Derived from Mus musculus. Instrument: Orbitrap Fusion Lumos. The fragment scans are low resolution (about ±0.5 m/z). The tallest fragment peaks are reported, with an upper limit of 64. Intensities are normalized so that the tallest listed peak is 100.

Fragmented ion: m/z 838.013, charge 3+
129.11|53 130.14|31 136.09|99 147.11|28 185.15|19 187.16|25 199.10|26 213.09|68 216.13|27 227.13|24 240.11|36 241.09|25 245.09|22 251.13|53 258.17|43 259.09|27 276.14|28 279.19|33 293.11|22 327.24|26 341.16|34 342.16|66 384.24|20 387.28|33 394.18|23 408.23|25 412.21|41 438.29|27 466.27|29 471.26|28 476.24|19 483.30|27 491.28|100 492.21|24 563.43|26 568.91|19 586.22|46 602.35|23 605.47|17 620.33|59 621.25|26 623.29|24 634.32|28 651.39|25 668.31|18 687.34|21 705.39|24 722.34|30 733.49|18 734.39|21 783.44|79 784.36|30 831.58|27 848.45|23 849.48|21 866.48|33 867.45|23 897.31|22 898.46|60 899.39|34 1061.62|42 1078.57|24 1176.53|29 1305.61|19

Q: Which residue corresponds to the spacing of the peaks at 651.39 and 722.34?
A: The match is alanine (A): gap 70.95, residue mass 71.04.

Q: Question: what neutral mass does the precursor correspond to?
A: Using (m/z − 1.00728) × 3, the mass is 2511.017 Da.

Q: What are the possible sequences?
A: [Gln->pyro-Glu]-QKPENAAGSPDEEDYDYESQEK
Confidence: 0.99

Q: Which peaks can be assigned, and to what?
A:
129.11	y(1)-H2O
136.09	imm Y
147.11	y(1)
240.11	b(2)
258.17	y(2)-H2O
276.14	y(2)
438.29	a(4)
466.27	b(4)
491.28	y(4)
492.21	y(4) 13C
602.35	y(5)-H2O
620.33	y(5)
621.25	y(5) 13C
634.32	b(6)-NH3
651.39	b(6)
705.39	b(7)-NH3
722.34	b(7)
783.44	y(6)
784.36	y(6) 13C
848.45	b(9)-H2O
866.48	b(9)
898.46	y(7)
899.39	y(7) 13C
1061.62	y(8)
1078.57	b(11)
1176.53	y(9)
1305.61	y(10)